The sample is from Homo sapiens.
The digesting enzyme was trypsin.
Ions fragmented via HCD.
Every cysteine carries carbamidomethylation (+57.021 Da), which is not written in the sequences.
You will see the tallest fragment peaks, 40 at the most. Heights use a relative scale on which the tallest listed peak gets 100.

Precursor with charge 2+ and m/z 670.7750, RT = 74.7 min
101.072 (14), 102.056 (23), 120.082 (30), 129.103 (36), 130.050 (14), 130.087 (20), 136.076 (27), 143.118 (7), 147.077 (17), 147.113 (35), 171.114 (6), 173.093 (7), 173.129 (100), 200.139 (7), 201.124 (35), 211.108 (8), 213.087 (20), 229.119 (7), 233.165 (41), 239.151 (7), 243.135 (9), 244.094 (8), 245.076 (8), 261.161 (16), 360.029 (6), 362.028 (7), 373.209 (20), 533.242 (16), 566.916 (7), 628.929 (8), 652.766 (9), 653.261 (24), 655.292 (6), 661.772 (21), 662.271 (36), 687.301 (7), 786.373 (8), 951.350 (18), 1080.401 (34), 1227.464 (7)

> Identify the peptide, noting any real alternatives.
LFECEECPEK (confidence 90%)

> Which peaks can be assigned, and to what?
mz,ion
147.113,y1
373.209,y3
533.242,y4
951.350,y7
1080.401,y8
1227.464,y9
261.161,b2
129.103,y1-18
130.087,y1-17
233.165,a2
661.772,precursor-18^2+
102.056,imm(E)
120.082,imm(F)

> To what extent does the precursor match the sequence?
The m/z should be 670.7785 in theory, so the error is -5.2 ppm.

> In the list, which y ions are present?
y1, y3, y4, y7, y8 and y9.

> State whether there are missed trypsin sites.
None.

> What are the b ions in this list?
b2.